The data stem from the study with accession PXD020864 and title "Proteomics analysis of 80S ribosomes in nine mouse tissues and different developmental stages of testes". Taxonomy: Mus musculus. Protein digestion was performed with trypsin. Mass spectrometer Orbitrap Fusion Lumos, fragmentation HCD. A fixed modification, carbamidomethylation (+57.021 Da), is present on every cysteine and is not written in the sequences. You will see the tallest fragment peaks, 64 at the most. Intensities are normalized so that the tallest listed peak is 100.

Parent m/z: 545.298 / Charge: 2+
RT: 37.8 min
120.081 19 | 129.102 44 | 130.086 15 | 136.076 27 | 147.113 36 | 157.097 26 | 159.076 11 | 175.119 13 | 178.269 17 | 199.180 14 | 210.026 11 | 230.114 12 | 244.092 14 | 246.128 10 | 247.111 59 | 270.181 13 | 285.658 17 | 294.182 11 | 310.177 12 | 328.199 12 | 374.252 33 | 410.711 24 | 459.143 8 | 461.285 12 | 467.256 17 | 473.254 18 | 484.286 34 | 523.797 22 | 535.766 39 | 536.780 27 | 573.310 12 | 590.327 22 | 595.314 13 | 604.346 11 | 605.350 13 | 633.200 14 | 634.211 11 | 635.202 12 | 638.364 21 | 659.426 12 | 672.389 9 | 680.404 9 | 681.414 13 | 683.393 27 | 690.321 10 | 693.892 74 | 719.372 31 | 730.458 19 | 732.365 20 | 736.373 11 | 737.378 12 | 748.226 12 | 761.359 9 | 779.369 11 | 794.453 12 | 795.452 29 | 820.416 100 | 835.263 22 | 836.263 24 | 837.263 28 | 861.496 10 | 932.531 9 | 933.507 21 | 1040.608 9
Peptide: [+43.0058]-LITEEASKR, probability 0.80
Precursor neutral mass: 1088.581 Da
Assigned peaks: 129.102 a1, 157.097 b1, 175.119 y1, 270.181 b2, 410.711 y7^2, 461.285 y4, 467.256 y8^2, 536.780 p-NH3^2, 590.327 y5, 719.372 y6, 820.416 y7, 933.507 y8